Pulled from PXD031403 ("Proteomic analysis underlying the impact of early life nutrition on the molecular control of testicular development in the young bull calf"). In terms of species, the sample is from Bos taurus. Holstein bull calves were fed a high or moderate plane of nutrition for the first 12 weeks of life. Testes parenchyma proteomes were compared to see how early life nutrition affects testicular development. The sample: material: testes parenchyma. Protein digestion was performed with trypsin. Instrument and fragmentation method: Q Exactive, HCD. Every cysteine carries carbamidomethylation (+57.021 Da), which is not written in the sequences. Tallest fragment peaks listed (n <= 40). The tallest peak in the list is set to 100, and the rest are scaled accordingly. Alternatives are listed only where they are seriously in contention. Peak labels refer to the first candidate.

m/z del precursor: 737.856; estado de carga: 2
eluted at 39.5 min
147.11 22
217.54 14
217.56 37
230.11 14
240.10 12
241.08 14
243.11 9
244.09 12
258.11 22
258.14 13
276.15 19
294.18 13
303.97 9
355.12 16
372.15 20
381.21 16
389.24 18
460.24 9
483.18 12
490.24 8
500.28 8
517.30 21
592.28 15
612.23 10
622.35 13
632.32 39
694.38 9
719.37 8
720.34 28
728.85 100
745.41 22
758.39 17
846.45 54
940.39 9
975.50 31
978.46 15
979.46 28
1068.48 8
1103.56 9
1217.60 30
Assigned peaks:
- y(1)+, 147.11
- a(2)+, 230.11
- b(2)-H2O+, 240.10
- b(2)-NH3+, 241.08
- int NQ, 243.11
- int EN, 244.09
- b(2)+, 258.11
- y(2)-H2O+, 258.14
- y(2)+, 276.15
- b(3)-NH3+, 355.12
- b(3)+, 372.15
- y(3)+, 389.24
- b(4)-NH3+, 483.18
- y(4)+, 517.30
- b(5)-NH3+, 612.23
- y(5)+, 632.32
- precursor-H2O++, 728.85
- y(6)+, 745.41
- y(7)+, 846.45
- b(8)-H2O+, 940.39
- y(8)+, 975.50
- y(9)+, 1103.56
- y(10)+, 1217.60
Top candidate: QENQETLDQLEK, almost certain
Formula: C60H99N17O26 | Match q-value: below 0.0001 | Species: Bos taurus | Precursor neutral mass: 1473.697 Da | Residues the ladder does not order: Q1-E2